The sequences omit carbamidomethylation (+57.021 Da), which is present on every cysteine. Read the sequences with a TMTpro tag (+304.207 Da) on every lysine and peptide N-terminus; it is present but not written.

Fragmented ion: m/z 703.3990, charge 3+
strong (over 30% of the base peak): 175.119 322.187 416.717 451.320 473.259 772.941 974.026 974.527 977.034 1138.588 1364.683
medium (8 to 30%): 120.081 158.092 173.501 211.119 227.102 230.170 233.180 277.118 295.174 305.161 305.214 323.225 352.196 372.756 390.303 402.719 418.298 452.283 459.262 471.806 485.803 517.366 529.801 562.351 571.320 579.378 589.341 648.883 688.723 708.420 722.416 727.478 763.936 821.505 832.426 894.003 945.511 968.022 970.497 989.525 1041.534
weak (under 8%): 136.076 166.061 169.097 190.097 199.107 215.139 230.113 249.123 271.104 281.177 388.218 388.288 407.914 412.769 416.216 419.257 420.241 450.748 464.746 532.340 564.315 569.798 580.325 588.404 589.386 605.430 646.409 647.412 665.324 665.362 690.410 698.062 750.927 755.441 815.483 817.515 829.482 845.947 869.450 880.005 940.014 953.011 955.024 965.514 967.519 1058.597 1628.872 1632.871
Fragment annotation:
175.119	y(1) +R
322.187	y(2) +F
564.315	y(4) +LE
665.362	y(5) +T
869.450	y(7) +GF
970.497	y(8) +T
1041.534	y(9) +A
1138.588	y(10) +P
569.798	y(10)^2+
1364.683	y(12) +PE
845.947	y(15)^2+ +VAR
418.298	b(1) +L
517.366	b(2) +V
588.404	b(3) +A
372.756	b(4)^2+ +R
485.803	b(6)^2+ +PE
648.883	b(10)^2+
722.416	b(11)^2+ +F
772.941	b(12)^2+ +T
829.482	b(13)^2+ +L
894.003	b(14)^2+ +E
158.092	y(1)-NH3
305.161	y(2)-NH3
727.478	b(4)-NH3
412.769	b(5)-NH3^2+
763.936	b(12)-H2O^2+
390.303	a(1)
230.113	internal-ATG
120.081	imm(F)
305.214	whole tag
Putative peptide: LVARPEPATGFTLEFR, probability 99%
PTMs: only the fixed ones | Formula: C91[13C]7H155N23[15N]2O26 | Monoisotopic mass: 2107.1751 Da | Bonds covered: 14 of 15 | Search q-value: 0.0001 | Protein: Fascin (Fscn1, P85845) | Taxon: Rattus norvegicus

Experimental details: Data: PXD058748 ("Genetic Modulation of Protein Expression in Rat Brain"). Sample: Rattus norvegicus. Conditions of this sample: material: whole brain. Proteolytic enzyme: trypsin. Tandem mass spectra were obtained on Orbitrap Fusion by means of HCD fragmentation.